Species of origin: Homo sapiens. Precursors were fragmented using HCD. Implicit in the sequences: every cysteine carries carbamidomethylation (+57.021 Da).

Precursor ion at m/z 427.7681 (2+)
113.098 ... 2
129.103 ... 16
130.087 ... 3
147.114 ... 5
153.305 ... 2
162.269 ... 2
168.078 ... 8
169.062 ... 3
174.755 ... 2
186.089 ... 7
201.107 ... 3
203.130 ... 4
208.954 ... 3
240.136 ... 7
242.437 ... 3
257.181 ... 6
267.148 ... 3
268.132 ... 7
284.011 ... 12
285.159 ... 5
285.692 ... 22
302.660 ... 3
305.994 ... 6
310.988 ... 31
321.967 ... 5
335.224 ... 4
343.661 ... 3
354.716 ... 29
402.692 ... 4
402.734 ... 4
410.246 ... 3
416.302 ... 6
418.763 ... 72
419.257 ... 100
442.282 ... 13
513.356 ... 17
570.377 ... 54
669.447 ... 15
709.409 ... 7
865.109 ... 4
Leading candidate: QGVGPIRK
Match confidence: almost certain, 99%
Modified residues: none
Molecular formula: C37H67N13O10
Precursor mass error: +9.7 ppm
Protein: Golgi-associated PDZ and coiled-coil motif-containing protein (GOPC, Q9HD26)
Position in protein: 281-288
Measured neutral mass: 853.522 Da
Stretches of unproven order: Q1-G2, I6-R7
Peak annotations:
- p-NH3^2+, 419.257
- p-H2O^2+, 418.763
- y5, 570.377
- b7^2+, 354.716
- y5^2+, 285.692
- y4, 513.356
- y1-H2O, 129.103
- y6, 669.447
- b2-H2O, 168.078
- b2, 186.089
- b3-NH3, 268.132
- y4^2+, 257.181
- y3, 416.302
- y1, 147.114
- b3, 285.159
- y6^2+, 335.224
- b2-NH3, 169.062
- y1-NH3, 130.087
- b3-H2O, 267.148